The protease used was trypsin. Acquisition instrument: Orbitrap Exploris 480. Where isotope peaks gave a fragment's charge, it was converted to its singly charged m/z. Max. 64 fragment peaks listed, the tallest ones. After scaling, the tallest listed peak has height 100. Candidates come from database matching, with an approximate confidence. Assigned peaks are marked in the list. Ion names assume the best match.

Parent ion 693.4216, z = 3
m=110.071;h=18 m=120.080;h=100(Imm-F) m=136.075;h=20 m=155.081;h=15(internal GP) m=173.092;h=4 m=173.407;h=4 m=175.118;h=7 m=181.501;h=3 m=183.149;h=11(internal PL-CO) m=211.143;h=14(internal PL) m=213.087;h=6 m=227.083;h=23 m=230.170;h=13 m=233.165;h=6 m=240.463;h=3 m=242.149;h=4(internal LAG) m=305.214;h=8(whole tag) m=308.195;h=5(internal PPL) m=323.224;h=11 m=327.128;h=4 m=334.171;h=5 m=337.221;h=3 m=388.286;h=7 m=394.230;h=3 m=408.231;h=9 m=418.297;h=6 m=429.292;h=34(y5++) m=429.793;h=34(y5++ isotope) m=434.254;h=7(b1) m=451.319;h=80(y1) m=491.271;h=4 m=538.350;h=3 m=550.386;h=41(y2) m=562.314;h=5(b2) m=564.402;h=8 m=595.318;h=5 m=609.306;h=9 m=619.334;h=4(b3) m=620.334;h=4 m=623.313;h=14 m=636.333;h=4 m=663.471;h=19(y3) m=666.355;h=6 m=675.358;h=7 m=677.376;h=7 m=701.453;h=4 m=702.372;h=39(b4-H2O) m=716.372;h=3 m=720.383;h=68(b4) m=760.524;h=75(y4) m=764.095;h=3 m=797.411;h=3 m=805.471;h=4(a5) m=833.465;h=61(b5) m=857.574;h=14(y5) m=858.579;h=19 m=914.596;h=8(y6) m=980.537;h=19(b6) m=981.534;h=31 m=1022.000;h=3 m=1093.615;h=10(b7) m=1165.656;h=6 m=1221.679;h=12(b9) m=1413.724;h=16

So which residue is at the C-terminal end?
Lysine (K)

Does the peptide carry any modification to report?
Yes. To be listed: a TMTpro tag on the N-terminus and a TMTpro tag on K14.

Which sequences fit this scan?
[TMTpro]-EQGTIFLAGPPLVK[TMTpro]
How sure: confident

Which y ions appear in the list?
y1, y2, y3, y4, y5 and y6.

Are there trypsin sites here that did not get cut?
The peptide contains none.